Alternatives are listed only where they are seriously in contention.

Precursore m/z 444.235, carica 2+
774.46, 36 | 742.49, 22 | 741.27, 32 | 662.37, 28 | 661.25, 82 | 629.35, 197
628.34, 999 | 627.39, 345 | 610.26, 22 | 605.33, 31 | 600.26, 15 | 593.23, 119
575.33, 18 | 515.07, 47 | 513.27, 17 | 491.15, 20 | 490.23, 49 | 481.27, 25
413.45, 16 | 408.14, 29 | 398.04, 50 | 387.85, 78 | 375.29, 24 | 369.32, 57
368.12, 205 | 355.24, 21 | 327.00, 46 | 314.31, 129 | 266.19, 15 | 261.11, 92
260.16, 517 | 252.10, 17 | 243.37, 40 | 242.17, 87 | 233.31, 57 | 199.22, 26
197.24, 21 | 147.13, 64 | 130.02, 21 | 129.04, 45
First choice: LFHDDIK [near certain]
PTMs: none | Monoisotopic mass: 886.4549 Da | Share of listed intensity explained: 73% | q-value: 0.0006 | Protein match: Methyl-accepting chemotaxis protein McpC (mcpC, P54576) | Location: 89-95 | Organism: Bacillus subtilis
Peak identities: y1-H2O at 129.04; y1 at 147.13; a2 at 233.31; y2-H2O at 242.17; y2 at 260.16; y5^2 at 314.31; y3 at 375.29; y6^2 at 387.85; b3 at 398.04; y4 at 490.23; y4 iso1 at 491.15; b4 at 513.27; y5 at 627.39; b5 at 628.34; b5 iso1 at 629.35; b6 at 741.27; y6 at 774.46

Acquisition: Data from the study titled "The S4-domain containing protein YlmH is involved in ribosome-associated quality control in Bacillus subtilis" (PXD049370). Organism: Bacillus subtilis subsp. subtilis str. 168. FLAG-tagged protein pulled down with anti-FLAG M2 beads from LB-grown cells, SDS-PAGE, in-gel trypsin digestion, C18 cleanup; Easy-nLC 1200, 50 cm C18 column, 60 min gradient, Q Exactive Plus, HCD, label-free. The sample: strain: 168; material: cells; medium: LB; extract: anti-FLAG affinity pull-down, in-gel tryptic digest. For digestion, trypsin was used. Acquisition was done on Q Exactive Plus. MS2 resolution: low (0.5 m/z tolerance).